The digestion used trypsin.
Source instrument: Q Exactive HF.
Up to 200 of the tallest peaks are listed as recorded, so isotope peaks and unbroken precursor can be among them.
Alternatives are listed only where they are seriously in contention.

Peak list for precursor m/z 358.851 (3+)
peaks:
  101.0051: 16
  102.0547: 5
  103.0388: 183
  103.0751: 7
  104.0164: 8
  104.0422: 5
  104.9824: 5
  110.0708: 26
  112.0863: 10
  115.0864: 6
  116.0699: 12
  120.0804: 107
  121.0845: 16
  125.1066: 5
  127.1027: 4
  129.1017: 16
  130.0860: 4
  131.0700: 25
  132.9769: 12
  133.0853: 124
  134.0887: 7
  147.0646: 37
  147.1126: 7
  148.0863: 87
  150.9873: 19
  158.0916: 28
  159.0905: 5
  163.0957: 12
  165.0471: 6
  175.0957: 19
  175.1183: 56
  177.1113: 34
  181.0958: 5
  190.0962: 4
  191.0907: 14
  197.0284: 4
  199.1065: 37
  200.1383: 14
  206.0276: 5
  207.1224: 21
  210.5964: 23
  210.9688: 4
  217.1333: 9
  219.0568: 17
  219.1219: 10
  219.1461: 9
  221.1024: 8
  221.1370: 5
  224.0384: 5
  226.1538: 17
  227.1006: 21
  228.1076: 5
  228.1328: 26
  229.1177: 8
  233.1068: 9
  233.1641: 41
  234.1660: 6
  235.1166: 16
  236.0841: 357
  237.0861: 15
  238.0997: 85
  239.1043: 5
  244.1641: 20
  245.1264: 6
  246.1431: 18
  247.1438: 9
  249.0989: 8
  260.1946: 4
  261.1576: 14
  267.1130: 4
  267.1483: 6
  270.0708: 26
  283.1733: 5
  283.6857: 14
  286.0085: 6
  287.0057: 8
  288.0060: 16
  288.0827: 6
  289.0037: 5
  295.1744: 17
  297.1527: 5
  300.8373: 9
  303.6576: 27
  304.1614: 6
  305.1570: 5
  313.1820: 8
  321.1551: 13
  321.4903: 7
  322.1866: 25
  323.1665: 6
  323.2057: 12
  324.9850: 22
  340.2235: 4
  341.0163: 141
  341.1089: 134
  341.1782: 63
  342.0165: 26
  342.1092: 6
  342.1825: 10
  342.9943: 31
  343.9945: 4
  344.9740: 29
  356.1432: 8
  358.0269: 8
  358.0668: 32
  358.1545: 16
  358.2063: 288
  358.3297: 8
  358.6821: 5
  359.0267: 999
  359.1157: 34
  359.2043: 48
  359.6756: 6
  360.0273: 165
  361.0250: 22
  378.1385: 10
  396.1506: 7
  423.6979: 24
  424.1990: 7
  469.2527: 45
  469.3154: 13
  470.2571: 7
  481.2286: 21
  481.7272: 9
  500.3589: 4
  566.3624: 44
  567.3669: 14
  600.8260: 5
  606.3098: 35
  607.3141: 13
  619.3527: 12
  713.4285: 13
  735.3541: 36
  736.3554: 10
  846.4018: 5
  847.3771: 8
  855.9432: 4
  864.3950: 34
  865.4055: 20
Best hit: LPEEHFFR [near certain]
Mods: none
Matched intensity: 13%
Backbone bonds with an ion: 7 of 7
Neutral mass: 1073.531 Da
Fragment matches: y1+ = 175.1183, y2+ = 322.1866, y3+ = 469.2527, y4+ = 606.3098, y4++ = 303.6576, y5+ = 735.3541, y6+ = 864.3950, y7++ = 481.2286, y7+++ = 321.1551, y1-NH3+ = 158.0916, y2-NH3+ = 305.1570, y6-NH3+ = 847.3771, y6-H2O++ = 423.6979, immonium E = 102.0547, immonium H = 110.0708, immonium R-NH3 = 112.0863, immonium F = 120.0804, immonium F 13C = 121.0845, y4++ 13C = 304.1614, y7+++ 13C = 321.4903, y6-H2O++ 13C = 424.1990, y3+ 13C = 470.2571, y7++ 13C = 481.7272, y4+ 13C = 607.3141, y5+ 13C = 736.3554, y6+ 13C = 865.4055